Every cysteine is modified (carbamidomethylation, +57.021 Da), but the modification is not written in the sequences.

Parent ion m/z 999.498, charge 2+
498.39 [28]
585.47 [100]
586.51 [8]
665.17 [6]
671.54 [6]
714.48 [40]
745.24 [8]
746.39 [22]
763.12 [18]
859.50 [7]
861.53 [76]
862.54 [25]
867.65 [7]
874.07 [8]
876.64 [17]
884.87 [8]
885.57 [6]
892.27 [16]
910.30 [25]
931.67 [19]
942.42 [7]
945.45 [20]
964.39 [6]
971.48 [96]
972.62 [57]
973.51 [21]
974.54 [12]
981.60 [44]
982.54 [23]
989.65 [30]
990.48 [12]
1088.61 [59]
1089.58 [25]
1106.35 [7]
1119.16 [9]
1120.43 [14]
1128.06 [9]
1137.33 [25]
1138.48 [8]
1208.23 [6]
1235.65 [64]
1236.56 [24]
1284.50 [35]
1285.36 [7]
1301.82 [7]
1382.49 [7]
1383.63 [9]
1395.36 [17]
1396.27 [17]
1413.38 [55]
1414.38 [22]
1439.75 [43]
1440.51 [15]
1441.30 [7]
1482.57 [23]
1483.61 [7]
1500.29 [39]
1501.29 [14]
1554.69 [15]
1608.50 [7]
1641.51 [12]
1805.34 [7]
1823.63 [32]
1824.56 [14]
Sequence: LDQSDGFFVQFESPILR (99%)
PTMs: none; Calculated monoisotopic mass: 1996.9894 Da; From protein: Os12g0604800 protein (Os12g0604800, B9GE57)
Peak annotations: 498.39 -> y4, 585.47 -> y5, 586.51 -> y5 isotope, 714.48 -> y6, 745.24 -> b7-H2O, 746.39 -> b7-NH3, 763.12 -> b7, 861.53 -> y7, 862.54 -> y7 isotope, 876.64 -> y15-H2O²⁺, 885.57 -> y15²⁺, 892.27 -> b8-H2O, 910.30 -> b8, 989.65 -> y8, 1088.61 -> y9, 1089.58 -> y9 isotope, 1120.43 -> b10-NH3, 1137.33 -> b10, 1138.48 -> b10 isotope, 1235.65 -> y10, 1236.56 -> y10 isotope, 1284.50 -> b11, 1285.36 -> b11 isotope, 1382.49 -> y11, 1413.38 -> b12, 1414.38 -> b12 isotope, 1439.75 -> y12, 1482.57 -> b13-H2O, 1554.69 -> y13, 1823.63 -> b16, 1824.56 -> b16 isotope

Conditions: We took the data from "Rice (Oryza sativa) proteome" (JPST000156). Sample organism: Oryza sativa. The sample: material: undifferentiated cultured cells; extract: tryptic digest; fraction: IEF fraction 1. Proteins were digested with trypsin. Spectrometer: LTQ Orbitrap. Fragment masses are of low resolution, good to about 0.5 m/z.